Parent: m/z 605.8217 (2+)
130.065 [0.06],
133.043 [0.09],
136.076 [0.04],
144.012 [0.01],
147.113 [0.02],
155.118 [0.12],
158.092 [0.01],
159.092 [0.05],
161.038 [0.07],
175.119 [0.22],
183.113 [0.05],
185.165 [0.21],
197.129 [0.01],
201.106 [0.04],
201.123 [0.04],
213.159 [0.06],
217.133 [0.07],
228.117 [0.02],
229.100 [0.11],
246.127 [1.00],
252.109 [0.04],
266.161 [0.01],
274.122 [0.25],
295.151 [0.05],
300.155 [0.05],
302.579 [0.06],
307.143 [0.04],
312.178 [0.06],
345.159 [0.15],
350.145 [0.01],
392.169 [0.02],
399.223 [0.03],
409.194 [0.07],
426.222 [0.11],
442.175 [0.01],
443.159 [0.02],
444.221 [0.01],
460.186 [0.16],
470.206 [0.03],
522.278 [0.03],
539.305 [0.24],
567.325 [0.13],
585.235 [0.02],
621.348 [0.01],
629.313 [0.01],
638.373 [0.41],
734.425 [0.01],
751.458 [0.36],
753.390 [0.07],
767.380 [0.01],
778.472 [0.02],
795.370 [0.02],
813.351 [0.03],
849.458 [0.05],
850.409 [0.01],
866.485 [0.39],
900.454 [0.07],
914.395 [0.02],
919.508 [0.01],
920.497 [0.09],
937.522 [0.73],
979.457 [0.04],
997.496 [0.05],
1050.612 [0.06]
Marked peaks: 175.119: y1; 312.178: y2; 426.222: y3; 539.305: y4; 638.373: y5; 751.458: y6; 866.485: y7; 937.522: y8; 1050.612: y9; 274.122: b2; 345.159: b3; 460.186: b4; 158.092: y1-NH3; 295.151: y2-NH3; 409.194: y3-NH3; 522.278: y4-NH3; 621.348: y5-NH3; 734.425: y6-NH3; 849.458: y7-NH3; 919.508: y8-H2O; 920.497: y8-NH3; 442.175: b4-H2O; 133.043: a1; 246.127: a2; 185.165: IV-CO internal; 213.159: IV internal; 252.109: NH internal; 300.155: LAD internal; 399.223: ADIV internal
Peptide candidates:
#1 C[+57.0215]LADIVINHR, probability 99%
Molecular formula: C51H87N17O15S
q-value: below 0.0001
Protein: Alpha-amylase (KK1_027256, A0A151S840)
Protein positions: 106-115
Organism: Cajanus cajan
Stretches of unproven order: none
Further peaks fit a co-eluting peptide: IKGEEC[+57.0215]WTDLDYC[+57.0215]K [z=3] - 147.113: y1; 307.143: y2; 470.206: y3; 585.235: y4; 813.351: y6; 914.395: y7

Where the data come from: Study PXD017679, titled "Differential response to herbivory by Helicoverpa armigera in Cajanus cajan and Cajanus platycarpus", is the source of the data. The sample under study is from Cajanus cajan. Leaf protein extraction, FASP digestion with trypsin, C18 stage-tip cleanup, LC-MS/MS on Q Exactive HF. Recorded for this sample: material: leaf. For digestion, trypsin was used. Spectra from Q Exactive HF.